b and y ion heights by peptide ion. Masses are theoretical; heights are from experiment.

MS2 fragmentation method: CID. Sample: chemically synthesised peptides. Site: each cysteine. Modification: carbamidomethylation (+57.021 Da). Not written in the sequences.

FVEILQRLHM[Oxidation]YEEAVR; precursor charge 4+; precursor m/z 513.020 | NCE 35
MZ 173.12 INT 1 <y3^2>
MZ 175.12 INT 1 <y1>
MZ 247.14 INT 5 <b2>
MZ 274.19 INT 1 <y2>
MZ 302.16 INT 1 <y5^2>
MZ 345.22 INT 1 <y3>
MZ 376.19 INT 1 <b3>
MZ 383.69 INT 1 <y6^2>
MZ 388.52 INT 1 <y9^3>
MZ 428.57 INT 1 <b10^3>
MZ 440.56 INT 1 <y10^3>
MZ 443.76 INT 1 <b7^2>
MZ 457.21 INT 2 <y7^2>
MZ 474.27 INT 2 <y4>
MZ 482.92 INT 1 <b11^3>
MZ 483.24 INT 1 <y11^3>
MZ 489.27 INT 1 <b4>
MZ 520.94 INT 1 <y12^3>
MZ 525.94 INT 2 <b12^3>
MZ 558.63 INT 5 <y13^3>
MZ 568.83 INT 2 <b9^2>
MZ 568.95 INT 2 <b13^3>
MZ 592.63 INT 1 <b14^3>
MZ 601.65 INT 100 <y14^3>
MZ 603.31 INT 3 <y5>
MZ 634.67 INT 14 <y15^3>
MZ 642.35 INT 1 <b10^2>
MZ 660.33 INT 1 <y10^2>
MZ 724.36 INT 1 <y11^2>
MZ 730.41 INT 1 <b6>
MZ 766.37 INT 1 <y6>
MZ 780.90 INT 1 <y12^2>
MZ 788.40 INT 1 <b12^2>
MZ 837.44 INT 1 <y13^2>
MZ 886.51 INT 1 <b7>
MZ 888.44 INT 1 <b14^2>
MZ 913.41 INT 1 <y7>
MZ 951.50 INT 1 <y15^2>
MZ 999.60 INT 1 <b8>
MZ 1050.47 INT 1 <y8>

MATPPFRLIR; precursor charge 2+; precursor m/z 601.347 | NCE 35
MZ 175.12 INT 14 <y1>
MZ 203.08 INT 6 <b2>
MZ 288.20 INT 4 <y2>
MZ 304.13 INT 11 <b3>
MZ 401.19 INT 11 <b4>
MZ 401.21 INT 11 <b7^2>
MZ 401.26 INT 11 <y6^2>
MZ 401.29 INT 11 <y3>
MZ 449.78 INT 100 <y7^2>
MZ 457.75 INT 10 <b8^2>
MZ 498.24 INT 4 <b5>
MZ 500.31 INT 29 <y8^2>
MZ 514.29 INT 12 <b9^2>
MZ 535.83 INT 13 <y9^2>
MZ 557.39 INT 12 <y4>
MZ 645.31 INT 4 <b6>
MZ 704.46 INT 2 <y5>
MZ 801.41 INT 13 <b7>
MZ 801.51 INT 13 <y6>
MZ 898.56 INT 19 <y7>
MZ 914.49 INT 8 <b8>
MZ 999.61 INT 21 <y8>
MZ 1027.58 INT 56 <b9>
MZ 1070.65 INT 1 <y9>

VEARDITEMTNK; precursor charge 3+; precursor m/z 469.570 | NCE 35
MZ 147.11 INT 2 <y1>
MZ 229.12 INT 13 <b2>
MZ 247.13 INT 2 <y4^2>
MZ 261.16 INT 2 <y2>
MZ 286.15 INT 3 <b5^2>
MZ 300.16 INT 1 <b3>
MZ 311.65 INT 3 <y5^2>
MZ 342.69 INT 6 <b6^2>
MZ 362.17 INT 16 <y6^2>
MZ 362.20 INT 16 <y3>
MZ 393.21 INT 10 <b7^2>
MZ 418.71 INT 1 <y7^2>
MZ 456.26 INT 3 <b4>
MZ 457.73 INT 26 <b8^2>
MZ 476.23 INT 1 <y8^2>
MZ 493.24 INT 17 <y4>
MZ 523.25 INT 3 <b9^2>
MZ 554.28 INT 3 <y9^2>
MZ 571.28 INT 6 <b5>
MZ 589.80 INT 100 <y10^2>
MZ 622.29 INT 24 <y5>
MZ 630.80 INT 5 <b11^2>
MZ 654.32 INT 41 <y11^2>
MZ 684.37 INT 10 <b6>
MZ 723.33 INT 13 <y6>
MZ 785.42 INT 5 <b7>
MZ 836.42 INT 2 <y7>
MZ 914.46 INT 2 <b8>
MZ 951.45 INT 1 <y8>
MZ 1045.50 INT 1 <b9>
MZ 1146.55 INT 1 <b10>

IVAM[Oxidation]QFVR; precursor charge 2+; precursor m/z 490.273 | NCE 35
MZ 175.12 INT 6 <y1>
MZ 213.16 INT 23 <b2>
MZ 274.19 INT 5 <y2>
MZ 275.16 INT 1 <y4^2>
MZ 284.20 INT 3 <b3>
MZ 348.68 INT 2 <y5^2>
MZ 384.20 INT 32 <y6^2>
MZ 421.26 INT 5 <y3>
MZ 431.23 INT 3 <b4>
MZ 433.73 INT 10 <y7^2>
MZ 549.31 INT 9 <y4>
MZ 559.29 INT 2 <b5>
MZ 696.35 INT 10 <y5>
MZ 706.36 INT 3 <b6>
MZ 767.39 INT 100 <y6>
MZ 805.43 INT 7 <b7>
MZ 866.46 INT 5 <y7>

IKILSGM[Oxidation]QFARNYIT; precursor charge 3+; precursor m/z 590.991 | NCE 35
MZ 178.14 INT 1 <b3^2>
MZ 233.15 INT 1 <y2>
MZ 242.19 INT 1 <b2>
MZ 278.20 INT 1 <b5^2>
MZ 306.71 INT 1 <b6^2>
MZ 355.27 INT 1 <b3>
MZ 369.20 INT 1 <y6^2>
MZ 396.21 INT 1 <y3>
MZ 444.25 INT 1 <b8^2>
MZ 468.35 INT 1 <b4>
MZ 506.76 INT 1 <y8^2>
MZ 510.26 INT 1 <y4>
MZ 517.79 INT 1 <b9^2>
MZ 553.31 INT 1 <b10^2>
MZ 555.39 INT 1 <b5>
MZ 580.28 INT 1 <y9^2>
MZ 612.41 INT 1 <b6>
MZ 631.36 INT 1 <b11^2>
MZ 652.31 INT 2 <y11^2>
MZ 666.36 INT 1 <y5>
MZ 688.38 INT 2 <b12^2>
MZ 708.85 INT 1 <y12^2>
MZ 737.39 INT 1 <y6>
MZ 759.44 INT 1 <b7>
MZ 765.39 INT 2 <y13^2>
MZ 769.91 INT 56 <b13^2>
MZ 826.45 INT 100 <b14^2>
MZ 884.46 INT 1 <y7>
MZ 887.50 INT 1 <b8>
MZ 1012.52 INT 1 <y8>
MZ 1034.57 INT 1 <b9>
MZ 1105.61 INT 1 <b10>